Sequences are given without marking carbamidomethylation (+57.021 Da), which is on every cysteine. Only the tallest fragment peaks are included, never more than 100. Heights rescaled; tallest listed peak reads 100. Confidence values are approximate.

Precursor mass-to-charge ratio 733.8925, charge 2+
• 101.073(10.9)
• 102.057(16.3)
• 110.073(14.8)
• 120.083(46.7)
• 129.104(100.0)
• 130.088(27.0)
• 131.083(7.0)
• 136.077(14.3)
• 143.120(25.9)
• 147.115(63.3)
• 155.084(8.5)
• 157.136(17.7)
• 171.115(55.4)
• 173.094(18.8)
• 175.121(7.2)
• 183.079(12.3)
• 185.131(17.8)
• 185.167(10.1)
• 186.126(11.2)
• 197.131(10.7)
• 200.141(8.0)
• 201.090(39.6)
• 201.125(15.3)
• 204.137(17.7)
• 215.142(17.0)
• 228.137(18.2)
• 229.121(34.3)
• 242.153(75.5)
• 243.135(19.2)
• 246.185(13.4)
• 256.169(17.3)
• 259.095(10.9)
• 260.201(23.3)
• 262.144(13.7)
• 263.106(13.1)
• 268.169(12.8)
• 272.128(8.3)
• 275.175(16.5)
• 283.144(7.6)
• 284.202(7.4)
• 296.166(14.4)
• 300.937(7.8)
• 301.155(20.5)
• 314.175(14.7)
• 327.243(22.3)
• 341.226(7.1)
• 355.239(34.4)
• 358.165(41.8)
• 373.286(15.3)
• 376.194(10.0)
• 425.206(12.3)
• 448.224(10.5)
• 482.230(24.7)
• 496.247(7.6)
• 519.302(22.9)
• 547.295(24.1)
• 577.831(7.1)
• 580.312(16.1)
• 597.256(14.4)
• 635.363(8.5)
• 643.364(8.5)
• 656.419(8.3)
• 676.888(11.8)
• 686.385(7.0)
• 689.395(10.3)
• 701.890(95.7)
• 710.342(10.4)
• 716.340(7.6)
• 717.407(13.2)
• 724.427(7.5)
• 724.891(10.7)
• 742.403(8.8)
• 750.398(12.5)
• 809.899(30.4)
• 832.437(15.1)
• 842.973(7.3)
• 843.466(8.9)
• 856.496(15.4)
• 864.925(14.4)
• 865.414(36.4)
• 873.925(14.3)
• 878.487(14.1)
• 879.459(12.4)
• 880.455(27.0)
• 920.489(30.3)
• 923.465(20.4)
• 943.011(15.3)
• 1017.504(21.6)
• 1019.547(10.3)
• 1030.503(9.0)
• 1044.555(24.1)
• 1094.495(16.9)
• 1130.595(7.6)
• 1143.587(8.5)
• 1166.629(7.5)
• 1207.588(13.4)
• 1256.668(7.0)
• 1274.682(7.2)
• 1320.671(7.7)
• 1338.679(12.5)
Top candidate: KGDFVGIDM[+15.9949]DLLK 0.99
PTMs: oxidation on M9
Formula: C65H107N15O21S
Mass error: +14.8 ppm
Intensity explained: 34%
Backbone bonds with an ion: 10 of 12
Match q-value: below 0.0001
Precursor neutral mass: 1465.770 Da
Order not shown by the fragments: G6-I7, M9-D10
Interpreted peaks: 120.083 [F immonium], 129.104 [y1-H2O], 130.088 [y1-NH3], 147.115 [y1], 186.126 [b2], 260.201 [y2], 283.144 [b3-H2O], 301.155 [b3], 373.286 [y3], 448.224 [b4], 519.302 [a5], 547.295 [b5], 686.385 [y6-CH4SO], 701.890 [precursor-CH4SO^2], 717.407 [b7], 724.891 [precursor-H2O^2], 832.437 [b8], 920.489 [y8], 1030.503 [b10-CH4SO], 1094.495 [b10], 1143.587 [b11-CH4SO], 1166.629 [y10], 1207.588 [b11], 1256.668 [b12-CH4SO], 1274.682 [y12-CH4SO], 1320.671 [b12], 1338.679 [y12]

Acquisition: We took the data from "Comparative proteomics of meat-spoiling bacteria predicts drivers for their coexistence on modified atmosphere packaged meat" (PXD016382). The proteins were cleaved with trypsin. Note that the data were acquired on Q Exactive HF-X with HCD fragmentation.